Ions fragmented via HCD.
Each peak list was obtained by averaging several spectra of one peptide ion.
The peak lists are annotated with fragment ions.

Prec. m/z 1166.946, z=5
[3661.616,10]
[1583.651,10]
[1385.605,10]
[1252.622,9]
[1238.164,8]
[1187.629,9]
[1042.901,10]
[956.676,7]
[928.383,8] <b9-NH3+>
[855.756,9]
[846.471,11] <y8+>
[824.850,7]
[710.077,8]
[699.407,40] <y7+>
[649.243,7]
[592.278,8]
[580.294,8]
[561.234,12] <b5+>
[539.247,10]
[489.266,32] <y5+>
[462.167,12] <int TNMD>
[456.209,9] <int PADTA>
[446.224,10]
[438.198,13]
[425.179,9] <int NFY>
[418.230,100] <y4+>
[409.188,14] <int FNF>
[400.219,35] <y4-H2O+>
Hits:
#1 VTNMDPADTATYYC[Carbamidomethyl]ARDM[Oxidation]IFNFYFDVW[Oxidation]GQGTTVTVSSASTKGPSVFPLAPSSK (unlikely, 30%)
#2 VTNMDPADTATYYC[Carbamidomethyl]ARDM[Oxidation]IFNFYFDVWGQGTTVTVSSASTKGP[Oxidation]SVFPLAPSSK (unlikely, 5%)
#3 VTNMDP[Oxidation]ADTATYYC[Carbamidomethyl]ARDM[Oxidation]IFNFYFDVWGQGTTVTVSSASTKGPSVFPLAPSSK (unlikely, 5%)
#4 something unlisted (possible, 60%)